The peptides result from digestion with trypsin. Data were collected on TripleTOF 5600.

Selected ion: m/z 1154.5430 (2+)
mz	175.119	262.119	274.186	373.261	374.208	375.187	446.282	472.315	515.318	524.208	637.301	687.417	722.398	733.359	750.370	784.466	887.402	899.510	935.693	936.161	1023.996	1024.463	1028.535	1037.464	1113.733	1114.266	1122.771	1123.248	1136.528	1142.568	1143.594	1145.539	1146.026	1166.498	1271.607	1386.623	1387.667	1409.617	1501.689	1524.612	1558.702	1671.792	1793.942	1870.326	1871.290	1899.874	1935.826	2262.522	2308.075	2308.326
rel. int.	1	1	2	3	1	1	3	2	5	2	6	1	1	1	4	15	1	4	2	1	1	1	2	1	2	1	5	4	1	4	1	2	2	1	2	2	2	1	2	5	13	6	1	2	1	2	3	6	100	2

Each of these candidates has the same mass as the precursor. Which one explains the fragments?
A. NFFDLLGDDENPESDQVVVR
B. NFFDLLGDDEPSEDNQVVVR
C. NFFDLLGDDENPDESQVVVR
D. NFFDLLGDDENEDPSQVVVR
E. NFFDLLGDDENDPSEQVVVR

NFFDLLGDDENEDPSQVVVR, choice D. Matched b and y ions per candidate: 19 for A, 18 for B, 20 for C, 23 for D and 19 for E.

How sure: 0.99
Labelled peaks: 175.119 y1, 262.119 b2, 274.186 y2, 373.261 y3, 524.208 b4, 637.301 b5, 687.417 y6, 733.359 b6-NH3, 750.370 b6, 784.466 y7, 899.510 y8, 1023.996 y18²⁺, 1028.535 y9, 1037.464 b9, 1142.568 y10, 1145.539 parent-H2O²⁺, 1146.026 parent-NH3²⁺, 1166.498 b10, 1271.607 y11, 1386.623 y12, 1501.689 y13, 1524.612 b13, 1558.702 y14, 1671.792 y15, 1899.874 y17, 1935.826 b17, 2308.075 parent